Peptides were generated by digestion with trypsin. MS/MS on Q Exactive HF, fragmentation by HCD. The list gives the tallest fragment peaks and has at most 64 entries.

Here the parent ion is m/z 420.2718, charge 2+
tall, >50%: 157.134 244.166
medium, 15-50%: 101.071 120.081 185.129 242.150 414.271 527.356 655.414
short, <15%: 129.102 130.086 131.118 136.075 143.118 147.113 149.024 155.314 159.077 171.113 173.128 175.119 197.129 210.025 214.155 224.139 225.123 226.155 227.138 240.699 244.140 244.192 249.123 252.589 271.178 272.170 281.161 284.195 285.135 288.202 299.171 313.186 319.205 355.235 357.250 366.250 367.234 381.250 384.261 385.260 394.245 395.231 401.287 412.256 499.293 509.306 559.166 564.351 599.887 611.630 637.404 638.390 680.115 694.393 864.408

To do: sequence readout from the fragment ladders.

Since the precursor at m/z 420.2718 has charge 2+, its neutral mass is 838.529 Da.

y series from the C-terminal end, starting value H2O + H+ (19.018):
y1 147.113: +128.095 = K
y2 244.166: +97.053 = P
y3 357.250: +113.084 = L/I
y4 414.271: +57.021 = G
y5 527.356: +113.085 = L/I
y6 655.414: +128.058 = Q
End of the y ladder to MH+: 184.12 = a gap that fits A + L/I (order open)

b series, reading in from the N-terminus, initial value a proton (1.007):
b2 185.129: +184.122 = a gap that fits A + L/I (order open)
b3 313.186: +128.057 = Q

Putting the steps together: [gap 184.122]QLGLPK. This is not a full sequence. Mass does not tell L from I, so L stands for either.

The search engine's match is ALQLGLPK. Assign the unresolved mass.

Gap 184.122 -> AL (184.121)
The peptide's calculated mass is 838.528 Da.

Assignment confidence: 99%
Marked peaks: y1 (147.11), y2 (244.17), y3 (357.25), y4 (414.27), y5 (527.36), y6 (655.41), b2 (185.13), b3 (313.19), y1-H2O (129.10), y1-NH3 (130.09), y2-H2O (226.16), y2-NH3 (227.14), y6-NH3 (638.39), a2 (157.13), LG-CO internal (143.12), LG internal (171.11), LQ-CO internal (214.16), LQ internal (242.15), LGL internal (284.20), QLG internal (299.17), LQL internal (355.24), LGLP internal (381.25), LQLG internal (412.26), immonium Q (101.07)